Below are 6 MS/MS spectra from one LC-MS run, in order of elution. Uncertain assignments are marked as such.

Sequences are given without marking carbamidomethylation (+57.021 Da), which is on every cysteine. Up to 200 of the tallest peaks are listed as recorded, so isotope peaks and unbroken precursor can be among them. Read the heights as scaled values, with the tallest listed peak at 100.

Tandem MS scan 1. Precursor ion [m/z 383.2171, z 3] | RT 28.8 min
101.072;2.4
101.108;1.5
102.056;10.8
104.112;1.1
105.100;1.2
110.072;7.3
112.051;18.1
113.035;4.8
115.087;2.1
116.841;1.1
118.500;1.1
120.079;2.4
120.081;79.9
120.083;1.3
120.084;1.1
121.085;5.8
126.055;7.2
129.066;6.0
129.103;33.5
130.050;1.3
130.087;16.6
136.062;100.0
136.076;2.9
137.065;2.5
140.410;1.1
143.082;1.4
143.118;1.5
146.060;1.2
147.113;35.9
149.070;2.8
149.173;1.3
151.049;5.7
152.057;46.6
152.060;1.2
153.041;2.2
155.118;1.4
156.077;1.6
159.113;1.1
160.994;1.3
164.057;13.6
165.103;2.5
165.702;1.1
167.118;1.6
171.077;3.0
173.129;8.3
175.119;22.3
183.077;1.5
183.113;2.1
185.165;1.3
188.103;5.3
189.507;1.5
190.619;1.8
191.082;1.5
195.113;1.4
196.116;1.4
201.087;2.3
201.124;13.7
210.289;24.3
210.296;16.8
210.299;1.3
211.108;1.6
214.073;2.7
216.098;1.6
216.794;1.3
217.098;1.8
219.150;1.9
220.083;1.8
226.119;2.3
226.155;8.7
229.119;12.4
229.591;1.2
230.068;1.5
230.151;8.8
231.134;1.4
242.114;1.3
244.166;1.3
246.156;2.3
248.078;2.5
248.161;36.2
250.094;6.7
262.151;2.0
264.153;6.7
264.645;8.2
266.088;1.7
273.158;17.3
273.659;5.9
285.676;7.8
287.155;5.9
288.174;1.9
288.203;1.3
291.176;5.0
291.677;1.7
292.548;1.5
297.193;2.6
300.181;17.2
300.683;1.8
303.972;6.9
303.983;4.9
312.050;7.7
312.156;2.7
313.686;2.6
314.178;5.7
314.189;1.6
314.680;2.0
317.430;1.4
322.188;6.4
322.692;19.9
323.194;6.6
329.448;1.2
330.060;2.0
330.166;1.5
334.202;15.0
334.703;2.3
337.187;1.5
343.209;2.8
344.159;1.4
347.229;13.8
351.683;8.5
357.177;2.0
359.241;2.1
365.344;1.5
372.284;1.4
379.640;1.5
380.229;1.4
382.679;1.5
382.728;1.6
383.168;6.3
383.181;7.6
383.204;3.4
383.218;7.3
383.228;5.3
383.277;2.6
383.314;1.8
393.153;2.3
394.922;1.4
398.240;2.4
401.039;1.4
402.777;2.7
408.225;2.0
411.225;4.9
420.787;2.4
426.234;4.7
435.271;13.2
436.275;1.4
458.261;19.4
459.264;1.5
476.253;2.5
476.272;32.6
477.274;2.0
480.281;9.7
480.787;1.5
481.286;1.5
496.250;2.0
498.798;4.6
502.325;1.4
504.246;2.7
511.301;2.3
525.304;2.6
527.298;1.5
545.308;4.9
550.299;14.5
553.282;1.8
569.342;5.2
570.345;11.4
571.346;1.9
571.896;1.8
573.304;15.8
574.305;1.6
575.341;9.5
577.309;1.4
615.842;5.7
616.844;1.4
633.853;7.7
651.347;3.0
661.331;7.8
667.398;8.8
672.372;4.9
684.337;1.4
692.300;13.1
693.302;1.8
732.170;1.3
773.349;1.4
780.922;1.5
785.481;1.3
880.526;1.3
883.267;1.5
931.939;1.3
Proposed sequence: PKAEFVEVTK, probability 99%
Modifications: none
Molecular formula: C53H86N12O16
Peak assignments: 120.081 [F immonium], 248.161 [y2], 147.113 [y1], 129.103 [y1-H2O], 476.272 [y4], 458.261 [y4-H2O], 130.087 [y1-NH3], 573.304 [b5], 347.229 [y3], 102.056 [E immonium], 575.341 [y5], 230.151 [y2-H2O], 226.155 [b2], 383.218 [parent^3+], 287.155 [b5^2+], 121.085 [F immonium isotope], 545.308 [a5], 672.372 [b6], 426.234 [b4], 312.156 [internal EVT-H2O], 297.193 [b3], 476.253 [internal KAEF], 398.240 [a4], 408.225 [b4-H2O], 477.274 [y4 isotope], 288.174 [y5^2+], 574.305 [b5 isotope], 459.264 [y4-H2O isotope], 101.108 [K immonium], 330.166 [internal EVT], 231.134 [y2-NH3]

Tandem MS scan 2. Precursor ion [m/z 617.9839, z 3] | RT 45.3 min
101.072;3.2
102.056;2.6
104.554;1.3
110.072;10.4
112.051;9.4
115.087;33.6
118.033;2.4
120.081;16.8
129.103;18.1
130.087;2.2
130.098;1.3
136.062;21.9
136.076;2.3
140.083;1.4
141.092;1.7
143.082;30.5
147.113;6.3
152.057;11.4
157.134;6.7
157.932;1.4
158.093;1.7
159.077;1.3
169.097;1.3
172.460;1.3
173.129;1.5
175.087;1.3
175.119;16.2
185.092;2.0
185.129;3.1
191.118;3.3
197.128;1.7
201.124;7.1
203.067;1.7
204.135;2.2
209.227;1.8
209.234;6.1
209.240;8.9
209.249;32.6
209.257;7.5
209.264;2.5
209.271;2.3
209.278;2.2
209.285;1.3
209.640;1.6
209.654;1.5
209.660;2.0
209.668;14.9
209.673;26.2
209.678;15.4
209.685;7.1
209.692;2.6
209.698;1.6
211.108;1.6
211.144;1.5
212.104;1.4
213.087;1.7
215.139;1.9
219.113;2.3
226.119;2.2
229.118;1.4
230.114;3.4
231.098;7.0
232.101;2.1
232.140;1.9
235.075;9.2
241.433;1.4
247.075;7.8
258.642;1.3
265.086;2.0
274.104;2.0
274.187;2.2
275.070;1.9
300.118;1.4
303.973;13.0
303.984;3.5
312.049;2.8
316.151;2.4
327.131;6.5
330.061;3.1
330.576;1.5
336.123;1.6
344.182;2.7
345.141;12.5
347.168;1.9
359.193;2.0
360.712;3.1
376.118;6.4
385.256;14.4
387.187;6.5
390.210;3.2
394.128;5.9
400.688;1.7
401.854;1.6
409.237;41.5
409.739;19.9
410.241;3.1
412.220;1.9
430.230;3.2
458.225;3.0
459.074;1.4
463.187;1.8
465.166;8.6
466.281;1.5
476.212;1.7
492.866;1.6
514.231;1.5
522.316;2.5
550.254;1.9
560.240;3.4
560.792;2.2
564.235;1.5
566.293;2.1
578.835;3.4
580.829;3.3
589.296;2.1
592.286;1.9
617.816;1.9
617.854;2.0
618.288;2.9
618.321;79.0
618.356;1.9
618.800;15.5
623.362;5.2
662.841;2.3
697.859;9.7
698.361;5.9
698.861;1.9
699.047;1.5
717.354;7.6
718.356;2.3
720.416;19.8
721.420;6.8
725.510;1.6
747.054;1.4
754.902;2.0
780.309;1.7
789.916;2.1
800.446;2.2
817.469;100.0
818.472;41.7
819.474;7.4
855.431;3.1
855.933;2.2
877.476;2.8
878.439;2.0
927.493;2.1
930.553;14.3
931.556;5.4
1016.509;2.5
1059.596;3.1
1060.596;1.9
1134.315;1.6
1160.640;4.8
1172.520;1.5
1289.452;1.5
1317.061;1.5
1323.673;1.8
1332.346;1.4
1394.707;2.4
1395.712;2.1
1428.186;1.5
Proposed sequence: AASDIAM(+31.99)TELPPTHPIR, probability 90%
Modifications: dioxidation on M7
Molecular formula: C79H130N22O27S
Peak assignments: 817.469 [y7], 818.472 [y7 isotope], 409.237 [y7^2+], 115.087 [a2], 143.082 [b2], 409.739 [y7^2+ isotope], 720.416 [y6], 175.119 [y1], 385.256 [y3], 930.553 [y8], 345.141 [b4], 110.072 [H immonium], 697.859 [y12^2+], 235.075 [internal AM(+31.99)], 465.166 [internal AM(+31.99)TE], 247.075 [internal M(+31.99)T-H2O], 819.474 [y7 2nd isotope], 201.124 [internal DI-CO], 231.098 [internal TE], 721.420 [y6 isotope], 157.134 [internal IA-CO], 327.131 [b4-H2O], 387.187 [internal ASDI], 376.118 [internal M(+31.99)TE-H2O], 698.361 [y12^2+ isotope], 394.128 [internal M(+31.99)TE], 931.556 [y8 isotope], 623.362 [y5], 1160.640 [y10], 230.114 [b3], 580.829 [y10^2+], 430.230 [a5], 360.712 [y6^2+], 185.129 [internal IA], 410.241 [y7^2+ 2nd isotope], 1059.596 [y9], 855.431 [y15^2+], 458.225 [b5], 344.182 [internal TEL], 102.056 [E immonium], 522.316 [y4], 1394.707 [y12], 316.151 [internal SDI], 855.933 [y15^2+ isotope], 800.446 [y7-NH3], 1395.712 [y12 isotope], 232.101 [internal TE isotope], 274.104 [internal ASD], 265.086 [internal M(+31.99)T], 698.861 [y12^2+ 2nd isotope], 1060.596 [y9 isotope], 1323.673 [y11], 463.187 [internal DIAM(+31.99)], 158.093 [y1-NH3], 213.087 [internal TE-H2O], 203.067 [internal SD], 336.123 [internal AM(+31.99)T], 211.144 [internal LP], 229.118 [internal DI], 212.104 [b3-H2O], 159.077 [internal AS]

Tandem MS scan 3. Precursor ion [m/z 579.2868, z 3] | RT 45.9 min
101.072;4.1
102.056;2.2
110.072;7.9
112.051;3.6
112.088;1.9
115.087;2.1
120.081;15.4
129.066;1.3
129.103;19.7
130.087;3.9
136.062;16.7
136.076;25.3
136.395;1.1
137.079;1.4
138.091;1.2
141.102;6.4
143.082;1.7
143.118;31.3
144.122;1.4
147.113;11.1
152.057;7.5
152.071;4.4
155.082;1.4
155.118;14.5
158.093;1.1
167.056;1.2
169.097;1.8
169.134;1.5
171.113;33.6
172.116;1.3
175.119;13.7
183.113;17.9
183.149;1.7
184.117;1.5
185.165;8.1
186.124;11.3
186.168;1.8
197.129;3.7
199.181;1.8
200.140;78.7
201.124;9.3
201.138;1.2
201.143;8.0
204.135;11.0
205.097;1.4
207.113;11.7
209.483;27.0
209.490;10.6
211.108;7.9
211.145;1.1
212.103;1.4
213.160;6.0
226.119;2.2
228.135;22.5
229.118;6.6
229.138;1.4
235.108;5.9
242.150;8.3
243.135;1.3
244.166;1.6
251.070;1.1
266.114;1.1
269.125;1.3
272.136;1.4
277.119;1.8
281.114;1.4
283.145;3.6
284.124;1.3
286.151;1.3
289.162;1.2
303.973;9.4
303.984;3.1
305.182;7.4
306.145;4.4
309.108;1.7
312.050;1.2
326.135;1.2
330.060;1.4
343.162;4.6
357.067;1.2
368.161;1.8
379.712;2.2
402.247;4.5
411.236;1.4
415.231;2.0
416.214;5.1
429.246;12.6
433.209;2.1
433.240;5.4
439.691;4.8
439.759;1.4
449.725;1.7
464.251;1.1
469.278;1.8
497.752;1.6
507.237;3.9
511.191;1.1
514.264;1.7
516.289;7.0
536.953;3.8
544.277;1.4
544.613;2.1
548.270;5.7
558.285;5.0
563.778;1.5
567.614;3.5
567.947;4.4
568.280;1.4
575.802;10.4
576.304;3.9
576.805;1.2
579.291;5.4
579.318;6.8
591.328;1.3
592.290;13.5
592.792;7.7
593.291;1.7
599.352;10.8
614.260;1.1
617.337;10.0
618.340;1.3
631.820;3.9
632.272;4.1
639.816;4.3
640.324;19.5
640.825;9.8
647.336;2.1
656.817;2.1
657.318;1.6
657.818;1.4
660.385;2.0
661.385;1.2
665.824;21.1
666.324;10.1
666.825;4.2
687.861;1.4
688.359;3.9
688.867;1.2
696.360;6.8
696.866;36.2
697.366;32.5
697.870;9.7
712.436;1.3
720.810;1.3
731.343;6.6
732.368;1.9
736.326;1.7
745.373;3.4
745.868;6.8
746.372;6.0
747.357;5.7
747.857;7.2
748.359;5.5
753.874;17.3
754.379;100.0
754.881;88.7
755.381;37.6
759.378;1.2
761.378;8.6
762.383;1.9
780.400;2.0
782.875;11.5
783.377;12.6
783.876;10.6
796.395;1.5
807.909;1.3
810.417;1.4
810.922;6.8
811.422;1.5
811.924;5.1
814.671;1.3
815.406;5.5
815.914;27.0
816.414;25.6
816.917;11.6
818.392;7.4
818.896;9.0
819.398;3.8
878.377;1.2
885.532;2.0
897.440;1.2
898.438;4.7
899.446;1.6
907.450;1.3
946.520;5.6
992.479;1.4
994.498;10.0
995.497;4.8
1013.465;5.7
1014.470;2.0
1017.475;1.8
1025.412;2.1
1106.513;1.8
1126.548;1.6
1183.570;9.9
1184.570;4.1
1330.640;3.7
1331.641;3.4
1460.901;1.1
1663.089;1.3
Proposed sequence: VAAYFGLDHNVDQTGK picked at isotope +1, probability 99%
Modifications: none
Molecular formula: C77H115N21O25
Peak assignments: 171.113 [b2], 143.118 [a2], 136.076 [Y immonium], 665.824 [y12^2+], 129.103 [y1-H2O], 120.081 [F immonium], 592.290 [y11^2+], 783.377 [y14^2+ isotope], 782.875 [y14^2+], 186.124 [y2-H2O], 147.113 [y1], 204.135 [y2], 783.876 [y14^2+ 2nd isotope], 666.324 [y12^2+ isotope], 1183.570 [y11], 818.896 [y15^2+ isotope], 761.378 [y7], 242.150 [b3], 110.072 [H immonium], 592.792 [y11^2+ isotope], 305.182 [y3], 818.392 [y15^2+], 747.857 [y13^2+ isotope], 747.357 [y13^2+], 548.270 [y5], 1013.465 [y9], 748.359 [y13^2+ 2nd isotope], 433.240 [y4], 416.214 [y4-NH3], 898.438 [y8], 343.162 [internal VDQ], 306.145 [internal AAY], 666.825 [y12^2+ 2nd isotope], 1184.570 [y11 isotope], 101.072 [Q immonium], 507.237 [y9^2+], 130.087 [y1-NH3], 819.398 [y15^2+ 2nd isotope], 1330.640 [y12], 1331.641 [y12 isotope], 647.336 [y6], 433.209 [internal FGLD], 656.817 [y12-H2O^2+], 1014.470 [y9 isotope], 415.231 [y4-H2O], 762.383 [y7 isotope], 368.161 [internal YFG], 593.291 [y11^2+ 2nd isotope], 449.725 [y8^2+], 657.318 [y12-H2O^2+ isotope], 899.446 [y8 isotope], 1126.548 [y10], 563.778 [y10^2+], 144.122 [a2 isotope], 657.818 [y12-H2O^2+ 2nd isotope], 137.079 [Y immonium isotope], 172.116 [b2 isotope]

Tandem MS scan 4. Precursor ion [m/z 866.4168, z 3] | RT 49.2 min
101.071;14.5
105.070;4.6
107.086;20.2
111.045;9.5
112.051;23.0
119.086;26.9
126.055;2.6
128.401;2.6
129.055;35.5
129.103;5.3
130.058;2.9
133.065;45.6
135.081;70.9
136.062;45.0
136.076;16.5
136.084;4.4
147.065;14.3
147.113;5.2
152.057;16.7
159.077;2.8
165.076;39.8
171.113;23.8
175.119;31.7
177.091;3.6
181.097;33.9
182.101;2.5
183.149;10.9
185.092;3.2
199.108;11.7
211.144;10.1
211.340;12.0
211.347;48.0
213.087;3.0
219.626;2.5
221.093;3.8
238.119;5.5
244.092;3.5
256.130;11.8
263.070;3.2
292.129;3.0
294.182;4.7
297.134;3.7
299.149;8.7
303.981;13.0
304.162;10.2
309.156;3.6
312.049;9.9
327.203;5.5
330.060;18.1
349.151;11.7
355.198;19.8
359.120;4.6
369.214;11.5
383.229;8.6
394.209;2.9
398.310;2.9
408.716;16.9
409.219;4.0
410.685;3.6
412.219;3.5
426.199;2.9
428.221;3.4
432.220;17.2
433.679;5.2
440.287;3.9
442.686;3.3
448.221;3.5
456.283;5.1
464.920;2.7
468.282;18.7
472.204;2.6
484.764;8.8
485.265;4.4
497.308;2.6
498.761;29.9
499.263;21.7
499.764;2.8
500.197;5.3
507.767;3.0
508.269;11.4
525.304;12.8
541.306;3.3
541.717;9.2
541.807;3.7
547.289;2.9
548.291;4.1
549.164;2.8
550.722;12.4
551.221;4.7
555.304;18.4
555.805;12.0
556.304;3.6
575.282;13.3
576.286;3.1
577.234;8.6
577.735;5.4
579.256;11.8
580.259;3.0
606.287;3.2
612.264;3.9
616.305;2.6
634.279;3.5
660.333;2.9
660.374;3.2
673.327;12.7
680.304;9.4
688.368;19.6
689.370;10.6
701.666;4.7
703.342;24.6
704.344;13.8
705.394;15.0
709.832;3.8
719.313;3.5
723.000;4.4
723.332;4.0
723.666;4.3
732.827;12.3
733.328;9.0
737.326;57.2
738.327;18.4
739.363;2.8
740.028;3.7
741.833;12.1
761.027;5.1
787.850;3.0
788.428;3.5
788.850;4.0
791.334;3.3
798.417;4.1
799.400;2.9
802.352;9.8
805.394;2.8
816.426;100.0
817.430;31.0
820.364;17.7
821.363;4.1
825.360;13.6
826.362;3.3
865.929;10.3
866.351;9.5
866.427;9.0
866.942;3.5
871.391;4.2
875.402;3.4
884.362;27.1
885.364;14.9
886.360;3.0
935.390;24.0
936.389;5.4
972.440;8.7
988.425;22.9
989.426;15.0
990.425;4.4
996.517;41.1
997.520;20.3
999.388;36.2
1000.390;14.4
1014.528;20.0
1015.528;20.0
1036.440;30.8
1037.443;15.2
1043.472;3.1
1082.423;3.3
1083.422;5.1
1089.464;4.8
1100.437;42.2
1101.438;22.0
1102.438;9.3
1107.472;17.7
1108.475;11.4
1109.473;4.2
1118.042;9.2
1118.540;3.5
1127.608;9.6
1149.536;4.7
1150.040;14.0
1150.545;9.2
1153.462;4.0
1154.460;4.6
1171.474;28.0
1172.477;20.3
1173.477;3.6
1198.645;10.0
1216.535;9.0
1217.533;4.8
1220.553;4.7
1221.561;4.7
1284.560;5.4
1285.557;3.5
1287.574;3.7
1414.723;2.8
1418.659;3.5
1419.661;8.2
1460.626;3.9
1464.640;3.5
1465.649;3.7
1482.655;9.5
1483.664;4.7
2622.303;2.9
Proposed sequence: IPSAVGYQPTLATDMGTM(+15.99)QERITT, probability 35%; or IPSAVGYQPTLATDM(+15.99)GTMQERITT, probability 30%
Peak assignments for the leading candidate: 816.426 [b8], 996.517 [b10-H2O], 817.430 [b8 isotope], 997.520 [b10-H2O isotope], 1014.528 [b10], 1015.528 [b10 isotope], 688.368 [b7], 468.282 [b5], 136.076 [Y immonium], 101.071 [Q immonium], 525.304 [b6], 369.214 [b4], 183.149 [a2], 689.370 [b7 isotope], 211.144 [b2], 1198.645 [b12], 1127.608 [b11], 866.427 [parent^3+], 798.417 [b8-H2O], 440.287 [a5], 788.428 [a8], 660.374 [a7], 799.400 [b8-NH3], 1414.723 [b14], 497.308 [a6]

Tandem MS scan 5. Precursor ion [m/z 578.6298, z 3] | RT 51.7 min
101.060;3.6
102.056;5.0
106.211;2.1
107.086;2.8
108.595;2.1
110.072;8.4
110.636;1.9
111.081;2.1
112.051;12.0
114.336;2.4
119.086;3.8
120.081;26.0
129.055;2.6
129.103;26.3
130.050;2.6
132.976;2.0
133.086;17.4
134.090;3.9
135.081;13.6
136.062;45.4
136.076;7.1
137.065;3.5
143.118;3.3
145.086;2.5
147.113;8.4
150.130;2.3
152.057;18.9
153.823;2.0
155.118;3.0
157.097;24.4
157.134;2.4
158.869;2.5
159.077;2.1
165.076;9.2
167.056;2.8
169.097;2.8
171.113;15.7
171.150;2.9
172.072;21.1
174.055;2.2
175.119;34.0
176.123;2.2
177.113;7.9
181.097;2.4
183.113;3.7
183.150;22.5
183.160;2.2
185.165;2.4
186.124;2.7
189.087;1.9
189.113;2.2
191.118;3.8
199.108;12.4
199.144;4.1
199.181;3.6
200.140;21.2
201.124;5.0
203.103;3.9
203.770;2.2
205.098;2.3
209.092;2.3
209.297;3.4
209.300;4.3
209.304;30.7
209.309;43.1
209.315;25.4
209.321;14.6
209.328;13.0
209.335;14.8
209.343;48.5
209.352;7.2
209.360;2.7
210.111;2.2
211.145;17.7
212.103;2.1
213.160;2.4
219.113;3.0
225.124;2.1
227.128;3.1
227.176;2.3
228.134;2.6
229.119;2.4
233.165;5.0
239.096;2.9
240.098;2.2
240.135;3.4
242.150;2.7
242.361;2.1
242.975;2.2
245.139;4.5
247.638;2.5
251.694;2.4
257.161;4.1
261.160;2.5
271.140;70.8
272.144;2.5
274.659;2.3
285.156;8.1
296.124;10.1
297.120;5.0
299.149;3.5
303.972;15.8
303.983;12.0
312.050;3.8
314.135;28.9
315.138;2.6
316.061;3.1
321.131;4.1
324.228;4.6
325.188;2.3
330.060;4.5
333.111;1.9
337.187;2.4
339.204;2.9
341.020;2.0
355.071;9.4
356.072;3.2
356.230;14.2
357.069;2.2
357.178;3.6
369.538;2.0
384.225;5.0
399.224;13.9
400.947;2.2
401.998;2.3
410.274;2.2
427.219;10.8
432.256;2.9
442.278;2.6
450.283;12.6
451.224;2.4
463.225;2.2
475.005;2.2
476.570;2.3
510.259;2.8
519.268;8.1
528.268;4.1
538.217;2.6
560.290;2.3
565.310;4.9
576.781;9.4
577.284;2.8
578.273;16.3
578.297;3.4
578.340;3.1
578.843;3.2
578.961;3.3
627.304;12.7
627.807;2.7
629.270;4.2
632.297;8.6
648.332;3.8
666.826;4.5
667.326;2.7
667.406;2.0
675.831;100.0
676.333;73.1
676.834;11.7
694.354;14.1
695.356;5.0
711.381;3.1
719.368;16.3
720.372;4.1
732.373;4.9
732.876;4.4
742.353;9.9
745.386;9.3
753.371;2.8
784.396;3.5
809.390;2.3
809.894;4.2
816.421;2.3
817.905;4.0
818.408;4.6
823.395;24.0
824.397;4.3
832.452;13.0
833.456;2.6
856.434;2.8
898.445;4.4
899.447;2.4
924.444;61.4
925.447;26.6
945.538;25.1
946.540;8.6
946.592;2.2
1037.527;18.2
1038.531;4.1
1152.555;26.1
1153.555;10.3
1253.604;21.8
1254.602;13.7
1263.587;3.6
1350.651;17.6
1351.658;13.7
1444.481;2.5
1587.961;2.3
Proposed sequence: VGNLPTDITEEDFKR, probability 99%
Modifications: none
Molecular formula: C75H120N20O27
Peak assignments: 675.831 [y11^2+], 676.333 [y11^2+ isotope], 271.140 [b3], 924.444 [y7], 175.119 [y1], 314.135 [internal PTD], 925.447 [y7 isotope], 129.103 [a2], 1152.555 [y9], 120.081 [F immonium], 157.097 [b2], 823.395 [y6], 1253.604 [y10], 1037.527 [y8], 1350.651 [y11], 356.230 [a4], 694.354 [y5], 1254.602 [y10 isotope], 1351.658 [y11 isotope], 627.304 [y10^2+], 450.283 [y3], 676.834 [y11^2+ 2nd isotope], 427.219 [internal LPTD], 1153.555 [y9 isotope], 296.124 [internal PTD-H2O], 576.781 [y9^2+], 285.156 [internal GNL], 519.268 [y8^2+], 695.356 [y5 isotope], 384.225 [b4], 102.056 [E immonium], 732.373 [y12^2+], 565.310 [y4], 818.408 [y14^2+ isotope], 666.826 [y11-H2O^2+], 732.876 [y12^2+ isotope], 824.397 [y6 isotope], 809.894 [y14-NH3^2+ isotope], 1038.531 [y8 isotope], 528.268 [internal PTDIT], 817.905 [y14^2+], 510.259 [y8-H2O^2+], 577.284 [y9^2+ isotope], 667.326 [y11-H2O^2+ isotope], 627.807 [y10^2+ isotope], 315.138 [internal PTD isotope], 272.144 [b3 isotope], 809.390 [y14-NH3^2+], 325.188 [internal NLP], 176.123 [y1 isotope]

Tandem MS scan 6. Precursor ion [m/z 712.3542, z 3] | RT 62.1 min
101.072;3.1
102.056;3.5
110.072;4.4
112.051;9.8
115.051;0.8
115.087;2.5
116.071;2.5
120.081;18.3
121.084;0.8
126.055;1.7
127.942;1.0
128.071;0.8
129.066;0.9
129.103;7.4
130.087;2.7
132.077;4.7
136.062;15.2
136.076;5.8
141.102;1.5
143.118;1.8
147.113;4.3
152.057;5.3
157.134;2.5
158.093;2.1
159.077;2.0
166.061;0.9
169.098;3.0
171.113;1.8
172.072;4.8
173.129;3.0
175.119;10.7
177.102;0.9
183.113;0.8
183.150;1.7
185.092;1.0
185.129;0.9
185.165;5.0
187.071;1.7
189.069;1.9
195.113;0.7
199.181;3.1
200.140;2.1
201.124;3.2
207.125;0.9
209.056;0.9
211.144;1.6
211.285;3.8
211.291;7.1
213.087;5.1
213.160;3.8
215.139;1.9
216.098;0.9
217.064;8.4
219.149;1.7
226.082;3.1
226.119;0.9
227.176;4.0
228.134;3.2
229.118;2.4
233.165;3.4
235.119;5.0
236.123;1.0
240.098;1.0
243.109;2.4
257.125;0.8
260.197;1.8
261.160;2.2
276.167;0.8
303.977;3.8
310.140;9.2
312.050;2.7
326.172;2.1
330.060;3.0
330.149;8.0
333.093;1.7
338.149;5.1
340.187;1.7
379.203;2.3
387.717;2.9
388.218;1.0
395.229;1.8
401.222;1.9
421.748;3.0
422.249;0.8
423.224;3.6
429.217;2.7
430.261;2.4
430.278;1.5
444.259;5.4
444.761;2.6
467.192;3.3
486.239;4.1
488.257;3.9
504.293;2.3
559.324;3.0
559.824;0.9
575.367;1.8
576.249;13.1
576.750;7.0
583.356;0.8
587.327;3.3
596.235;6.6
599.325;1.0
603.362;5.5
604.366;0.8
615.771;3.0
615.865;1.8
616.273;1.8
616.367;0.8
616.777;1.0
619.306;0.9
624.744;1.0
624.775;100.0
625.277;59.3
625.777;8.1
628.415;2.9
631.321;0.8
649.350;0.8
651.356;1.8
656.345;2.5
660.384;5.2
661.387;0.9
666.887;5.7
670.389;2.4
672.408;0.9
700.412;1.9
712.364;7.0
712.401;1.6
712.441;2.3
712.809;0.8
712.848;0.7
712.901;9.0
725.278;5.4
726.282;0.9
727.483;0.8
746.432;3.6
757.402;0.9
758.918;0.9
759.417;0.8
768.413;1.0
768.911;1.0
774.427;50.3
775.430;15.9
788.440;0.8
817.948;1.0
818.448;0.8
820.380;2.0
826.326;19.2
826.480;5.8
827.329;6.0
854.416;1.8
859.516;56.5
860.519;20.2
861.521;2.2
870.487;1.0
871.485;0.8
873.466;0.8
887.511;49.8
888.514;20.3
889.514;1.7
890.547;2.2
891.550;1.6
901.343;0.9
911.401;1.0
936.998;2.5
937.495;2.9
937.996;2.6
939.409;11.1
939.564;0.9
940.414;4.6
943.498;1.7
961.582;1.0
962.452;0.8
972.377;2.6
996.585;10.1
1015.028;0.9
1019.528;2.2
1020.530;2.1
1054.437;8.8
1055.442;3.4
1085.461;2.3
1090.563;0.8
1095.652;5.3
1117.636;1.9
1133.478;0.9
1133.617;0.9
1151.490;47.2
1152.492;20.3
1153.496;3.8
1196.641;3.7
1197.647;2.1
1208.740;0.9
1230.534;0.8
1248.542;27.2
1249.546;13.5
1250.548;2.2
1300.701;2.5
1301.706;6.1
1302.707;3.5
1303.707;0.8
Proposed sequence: SRLFVGNLPPDITEEEM(+31.99)R, probability 90%
Modifications: dioxidation on M17
Molecular formula: C91H147N25O32S
Peak assignments: 624.775 [y10^2+], 625.277 [y10^2+ isotope], 859.516 [a8], 774.427 [b7], 887.511 [b8], 1151.490 [y9], 1248.542 [y10], 1152.492 [y9 isotope], 888.514 [b8 isotope], 860.519 [a8 isotope], 826.326 [y6], 120.081 [F immonium], 775.430 [b7 isotope], 1249.546 [y10 isotope], 576.249 [y9^2+], 939.409 [y7], 175.119 [y1], 310.140 [internal PPD], 1054.437 [y8], 625.777 [y10^2+ 2nd isotope], 576.750 [y9^2+ isotope], 596.235 [y4], 827.329 [y6 isotope], 603.362 [b5], 444.259 [b8^2+], 725.278 [y5], 660.384 [b6], 213.087 [internal PD], 338.149 [y2], 172.072 [internal GN], 940.414 [y7 isotope], 1153.496 [y9 2nd isotope], 1196.641 [b11], 423.224 [internal LPPD], 746.432 [a7], 102.056 [E immonium], 233.165 [internal LF-CO], 1055.442 [y8 isotope], 467.192 [y3], 201.124 [internal DI-CO], 228.134 [internal NL], 615.771 [y10-H2O^2+], 387.717 [b7^2+], 444.761 [b8^2+ isotope], 229.118 [internal DI], 504.293 [b4], 379.203 [b7-NH3^2+], 861.521 [a8 2nd isotope], 1250.548 [y10 2nd isotope], 261.160 [internal LF], 158.093 [y1-NH3], 200.140 [internal NL-CO], 326.172 [internal PDI], 1197.647 [b11 isotope], 215.139 [internal IT], 616.273 [y10-H2O^2+ isotope], 575.367 [a5], 183.150 [internal LP-CO], 889.514 [b8 2nd isotope], 211.144 [internal LP], 185.092 [internal PD-CO], 616.777 [y10-H2O^2+ 2nd isotope], 870.487 [b8-NH3], 388.218 [b7^2+ isotope], 726.282 [y5 isotope], 757.402 [b7-NH3], 661.387 [b6 isotope], 1133.478 [y9-H2O], 121.084 [F immonium isotope], 604.366 [b5 isotope], 1230.534 [y10-H2O], 871.485 [b8-NH3 isotope], 195.113 [internal PP]

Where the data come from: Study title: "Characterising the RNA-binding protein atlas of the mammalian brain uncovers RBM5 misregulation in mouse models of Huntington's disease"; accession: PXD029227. Sampled organism(s): Mus musculus. Sample conditions: material: brain hemisphere dissociated cells; genotype: wild type (R6/2 littermate); treatment: UV cross-linked (254 nm); extract: oligo(dT) pull-down of RNA-bound peptides; method: Q Exactive HF, C18 nanoLC, DDA. Proteolysis was carried out with trypsin. Fragmentation method: HCD.